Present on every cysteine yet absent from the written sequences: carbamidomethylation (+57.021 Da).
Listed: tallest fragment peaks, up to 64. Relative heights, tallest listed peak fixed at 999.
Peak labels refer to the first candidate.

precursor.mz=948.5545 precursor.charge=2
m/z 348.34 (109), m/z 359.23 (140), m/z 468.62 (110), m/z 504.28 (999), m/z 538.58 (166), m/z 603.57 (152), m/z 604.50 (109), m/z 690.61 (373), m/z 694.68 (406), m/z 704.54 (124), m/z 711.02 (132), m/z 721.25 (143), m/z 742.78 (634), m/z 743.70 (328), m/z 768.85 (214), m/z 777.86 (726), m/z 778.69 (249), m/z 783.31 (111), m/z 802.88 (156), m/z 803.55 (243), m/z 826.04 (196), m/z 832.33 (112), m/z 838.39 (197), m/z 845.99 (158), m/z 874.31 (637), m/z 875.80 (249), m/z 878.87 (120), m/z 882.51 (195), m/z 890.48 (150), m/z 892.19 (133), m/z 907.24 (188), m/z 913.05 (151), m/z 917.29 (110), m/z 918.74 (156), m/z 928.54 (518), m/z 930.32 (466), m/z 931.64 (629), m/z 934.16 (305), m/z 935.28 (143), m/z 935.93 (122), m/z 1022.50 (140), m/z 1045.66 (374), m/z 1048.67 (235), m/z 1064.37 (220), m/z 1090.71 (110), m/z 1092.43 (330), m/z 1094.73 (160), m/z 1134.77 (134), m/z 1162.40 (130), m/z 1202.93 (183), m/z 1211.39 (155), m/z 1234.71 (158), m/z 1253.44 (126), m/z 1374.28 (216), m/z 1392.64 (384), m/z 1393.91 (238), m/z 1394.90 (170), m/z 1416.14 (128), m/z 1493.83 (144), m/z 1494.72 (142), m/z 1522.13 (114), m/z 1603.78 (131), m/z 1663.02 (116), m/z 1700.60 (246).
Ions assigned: y4 = 504.28, y6 +TV = 704.54, y8 +GL = 874.31, y14(2+) = 742.78, y15(2+) +A = 777.86, b10 = 1022.50, b14 = 1392.64, b15 +T = 1493.83, b16-18 = 1603.78, b15 M+1 = 1494.72
Potential peptides:
- DIIAPALIQSGLTVTQQK 0.99
PTMs: none | Formula: C84H146N22O27 | Calculated mass: 1895.0728 Da | Precursor mass error: +11.4 ppm | Explained intensity: 27% | Protein: phosphopyruvate hydratase (M408DRAFT_9009, A0A0C3B9L0) | Protein's organism: Serendipita vermifera | Observed mass: 1895.094 Da | Cleavage: one end was not made by the enzyme | Stretches of unproven order: D1-I3, P5-S10, G11-L12, T13-V14, Q16-K18

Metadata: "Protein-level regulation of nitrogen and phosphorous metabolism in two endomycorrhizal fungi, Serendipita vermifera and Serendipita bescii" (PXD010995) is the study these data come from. Sample source (organism): Serendipita vermifera MAFF 305830. Sample conditions: method: 2D LC-MS/MS, LTQ Orbitrap. Protein cleavage by trypsin. The fragment scans are low resolution (about ±0.5 m/z).